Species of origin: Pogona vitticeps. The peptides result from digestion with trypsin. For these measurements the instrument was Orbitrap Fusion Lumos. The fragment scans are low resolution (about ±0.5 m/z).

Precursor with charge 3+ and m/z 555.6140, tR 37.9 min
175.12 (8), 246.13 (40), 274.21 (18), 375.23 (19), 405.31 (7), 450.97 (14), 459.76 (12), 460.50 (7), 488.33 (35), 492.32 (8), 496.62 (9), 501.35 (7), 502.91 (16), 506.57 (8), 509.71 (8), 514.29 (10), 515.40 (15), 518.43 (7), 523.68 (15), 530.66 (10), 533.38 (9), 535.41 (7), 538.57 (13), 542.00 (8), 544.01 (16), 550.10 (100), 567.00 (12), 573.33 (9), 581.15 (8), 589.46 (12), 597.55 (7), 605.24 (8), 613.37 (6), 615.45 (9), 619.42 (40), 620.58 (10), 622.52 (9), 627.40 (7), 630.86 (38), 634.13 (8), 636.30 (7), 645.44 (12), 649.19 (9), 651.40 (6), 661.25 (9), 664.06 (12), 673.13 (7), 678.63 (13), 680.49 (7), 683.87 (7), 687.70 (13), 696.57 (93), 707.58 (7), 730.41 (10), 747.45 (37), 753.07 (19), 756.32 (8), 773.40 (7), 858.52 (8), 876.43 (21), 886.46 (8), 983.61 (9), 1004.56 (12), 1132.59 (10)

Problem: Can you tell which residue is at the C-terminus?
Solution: Arginine [R].

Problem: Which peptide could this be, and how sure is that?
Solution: C(+57.02)LMKQKEQMIAER [confident, 99%]

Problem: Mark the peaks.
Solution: {"y1+": 175.12, "a2+": 246.13, "b2+": 274.21, "y3+": 375.23, "b3+": 405.31, "b7-H2O++": 450.97, "b7++": 459.76, "y4+": 488.33, "y8++": 502.91, "b8++": 523.68, "b4+": 533.38, "y9++": 567.00, "b9++": 589.46, "y5+": 619.42, "y5+ M+1": 620.58, "y10++": 630.86, "b5+": 661.25, "y11++": 696.57, "y6-NH3+": 730.41, "y6+": 747.45, "y12++": 753.07, "y7+": 876.43, "y8+": 1004.56, "y9+": 1132.59}